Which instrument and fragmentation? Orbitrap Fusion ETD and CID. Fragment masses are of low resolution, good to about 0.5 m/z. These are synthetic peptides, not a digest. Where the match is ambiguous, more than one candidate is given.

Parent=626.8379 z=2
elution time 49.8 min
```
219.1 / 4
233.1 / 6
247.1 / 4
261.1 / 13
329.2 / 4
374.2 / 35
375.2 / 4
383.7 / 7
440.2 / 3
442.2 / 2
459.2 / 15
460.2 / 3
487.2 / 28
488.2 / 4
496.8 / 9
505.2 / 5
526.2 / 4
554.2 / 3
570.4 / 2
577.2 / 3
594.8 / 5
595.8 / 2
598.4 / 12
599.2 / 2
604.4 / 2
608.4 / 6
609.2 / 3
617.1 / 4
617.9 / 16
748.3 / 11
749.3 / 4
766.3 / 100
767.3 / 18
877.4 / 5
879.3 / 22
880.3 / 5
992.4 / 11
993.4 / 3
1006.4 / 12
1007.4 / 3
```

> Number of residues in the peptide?
10 residues in total.

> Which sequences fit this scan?
FLLLPDM[+15.9949]M[+15.9949]IK - secure, 99%

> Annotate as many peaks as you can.
766.3 y6, 374.2 b3, 487.2 b4, 879.3 y7, 767.3 y6 isotope, 617.9 precursor-H2O++, 459.2 a4, 261.1 b2, 992.4 y8, 748.3 y6-H2O, 496.8 y8++, 383.7 y6++, 233.1 a2, 880.3 y7 isotope, 488.2 b4 isotope, 375.2 b3 isotope, 993.4 b8, 554.2 y4, 440.2 y7++